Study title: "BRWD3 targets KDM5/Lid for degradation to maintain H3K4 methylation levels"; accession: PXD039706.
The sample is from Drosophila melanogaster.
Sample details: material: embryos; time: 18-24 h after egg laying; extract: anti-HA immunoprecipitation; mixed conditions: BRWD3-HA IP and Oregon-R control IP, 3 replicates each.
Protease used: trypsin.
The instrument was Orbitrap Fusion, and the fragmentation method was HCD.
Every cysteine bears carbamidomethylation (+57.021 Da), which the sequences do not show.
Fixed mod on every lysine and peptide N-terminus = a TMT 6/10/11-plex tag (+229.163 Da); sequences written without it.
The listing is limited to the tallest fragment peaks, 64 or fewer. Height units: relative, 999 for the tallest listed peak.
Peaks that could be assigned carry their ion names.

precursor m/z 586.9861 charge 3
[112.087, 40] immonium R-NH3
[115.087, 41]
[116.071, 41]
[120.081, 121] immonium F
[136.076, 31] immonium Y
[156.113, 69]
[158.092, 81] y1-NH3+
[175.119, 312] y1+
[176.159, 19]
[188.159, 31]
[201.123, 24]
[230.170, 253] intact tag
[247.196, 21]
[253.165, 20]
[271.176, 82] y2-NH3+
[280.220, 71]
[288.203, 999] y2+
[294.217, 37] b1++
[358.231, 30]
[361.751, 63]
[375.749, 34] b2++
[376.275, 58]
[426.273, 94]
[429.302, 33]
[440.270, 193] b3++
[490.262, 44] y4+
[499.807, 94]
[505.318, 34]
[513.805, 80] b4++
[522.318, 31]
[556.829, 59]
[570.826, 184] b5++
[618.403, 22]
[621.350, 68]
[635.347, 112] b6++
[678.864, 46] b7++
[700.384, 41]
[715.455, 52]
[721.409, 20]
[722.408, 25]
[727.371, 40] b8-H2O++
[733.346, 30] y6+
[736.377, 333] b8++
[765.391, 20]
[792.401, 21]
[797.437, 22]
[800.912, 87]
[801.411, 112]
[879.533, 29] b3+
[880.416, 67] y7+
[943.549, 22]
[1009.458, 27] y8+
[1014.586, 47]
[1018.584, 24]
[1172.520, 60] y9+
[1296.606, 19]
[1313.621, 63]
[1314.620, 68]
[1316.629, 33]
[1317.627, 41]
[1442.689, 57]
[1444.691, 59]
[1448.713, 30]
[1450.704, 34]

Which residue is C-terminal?
R = arginine.

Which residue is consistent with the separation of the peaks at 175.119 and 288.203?
For a gap of 113.084, the match is leucine or isoleucine (L/I), with residue mass 113.084.

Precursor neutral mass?
1757.936 Da [(m/z − 1.00728) × 3].

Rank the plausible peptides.
KYEFNESDLR (high)

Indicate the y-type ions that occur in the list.
y1, y2, y4, y6, y7, y8 and y9.

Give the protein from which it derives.
Dynein heavy chain, cytoplasmic (Dhc64C, P37276), residues 4188 to 4197.

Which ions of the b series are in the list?
b1, b2, b3, b4, b5, b6, b7 and b8.